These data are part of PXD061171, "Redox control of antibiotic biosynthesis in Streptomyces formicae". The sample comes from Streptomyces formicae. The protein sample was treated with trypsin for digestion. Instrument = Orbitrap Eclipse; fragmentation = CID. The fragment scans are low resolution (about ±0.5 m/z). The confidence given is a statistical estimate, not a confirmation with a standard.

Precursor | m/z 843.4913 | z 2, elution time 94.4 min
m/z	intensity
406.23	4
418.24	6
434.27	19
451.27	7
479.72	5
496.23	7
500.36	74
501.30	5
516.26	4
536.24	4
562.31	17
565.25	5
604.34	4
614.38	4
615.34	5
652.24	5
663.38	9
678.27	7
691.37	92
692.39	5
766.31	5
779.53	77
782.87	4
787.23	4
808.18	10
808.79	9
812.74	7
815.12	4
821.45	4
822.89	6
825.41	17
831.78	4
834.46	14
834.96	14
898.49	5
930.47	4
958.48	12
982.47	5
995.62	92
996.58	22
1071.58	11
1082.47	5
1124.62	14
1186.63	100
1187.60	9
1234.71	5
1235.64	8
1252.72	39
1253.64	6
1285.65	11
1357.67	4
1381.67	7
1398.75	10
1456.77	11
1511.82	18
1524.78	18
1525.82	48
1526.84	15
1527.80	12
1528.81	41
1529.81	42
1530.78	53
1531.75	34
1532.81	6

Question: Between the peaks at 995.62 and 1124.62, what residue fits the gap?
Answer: They sit 129.00 apart, and that matches glutamate (E) (residue mass 129.04).

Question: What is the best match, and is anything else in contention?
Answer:
1. (tmtpro)-EQEPGLLDVLIR, probability 0.99

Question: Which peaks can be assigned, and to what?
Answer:
- 406.23: a1
- 434.27: b1
- 500.36: y4
- 501.30: y4 iso1
- 562.31: b2
- 615.34: y5
- 663.38: a3
- 691.37: b3
- 692.39: b3 iso1
- 834.46: parent-H2O++
- 898.49: y8
- 930.47: a6
- 958.48: b6
- 995.62: y9
- 996.58: y9 iso1
- 1071.58: b7
- 1124.62: y10
- 1186.63: b8
- 1187.60: b8 iso1
- 1234.71: y11-H2O
- 1235.64: y11-NH3
- 1252.72: y11
- 1253.64: y11 iso1
- 1285.65: b9
- 1381.67: b10-NH3
- 1398.75: b10
- 1511.82: b11